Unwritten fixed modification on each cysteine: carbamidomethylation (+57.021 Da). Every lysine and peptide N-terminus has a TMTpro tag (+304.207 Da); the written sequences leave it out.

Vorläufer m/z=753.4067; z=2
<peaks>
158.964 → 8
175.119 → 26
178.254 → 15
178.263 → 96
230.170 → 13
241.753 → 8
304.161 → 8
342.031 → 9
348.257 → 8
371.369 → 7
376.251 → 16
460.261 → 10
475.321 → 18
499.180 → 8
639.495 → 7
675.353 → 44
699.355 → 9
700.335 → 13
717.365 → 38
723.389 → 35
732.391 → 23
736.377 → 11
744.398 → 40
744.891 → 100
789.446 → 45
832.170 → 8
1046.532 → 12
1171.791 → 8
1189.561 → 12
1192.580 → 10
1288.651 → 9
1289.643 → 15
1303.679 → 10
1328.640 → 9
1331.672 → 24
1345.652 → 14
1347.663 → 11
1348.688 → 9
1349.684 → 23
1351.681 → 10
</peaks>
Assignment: AVQADQERER [confident, 99%]
PTMs: only the fixed ones | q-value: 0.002 | Protein match: Leucine-rich repeat-containing protein 59 (Lrrc59, Q922Q8) | Protein positions: 150-159 | Neutral mass: 1504.799 Da | Residues whose order the peaks leave open: Q3-D5, Q6-E7
Labelled peaks:
  175.119 y1
  304.161 y2
  460.261 y3
  717.365 y5
  376.251 b1
  475.321 b2
  789.446 b5
  1046.532 b7
  1331.672 b9
  699.355 y5-H2O
  700.335 y5-NH3
  348.257 a1
  744.398 prec-H2O^2
  744.891 prec-NH3^2

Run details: Biological source: Mus musculus. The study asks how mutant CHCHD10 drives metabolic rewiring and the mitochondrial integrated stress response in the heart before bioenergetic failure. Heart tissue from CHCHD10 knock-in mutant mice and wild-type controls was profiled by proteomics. Recorded for this sample: material: heart. Proteolytic enzyme: trypsin. Spectra were acquired by HCD fragmentation; the instrument was Orbitrap Fusion Lumos.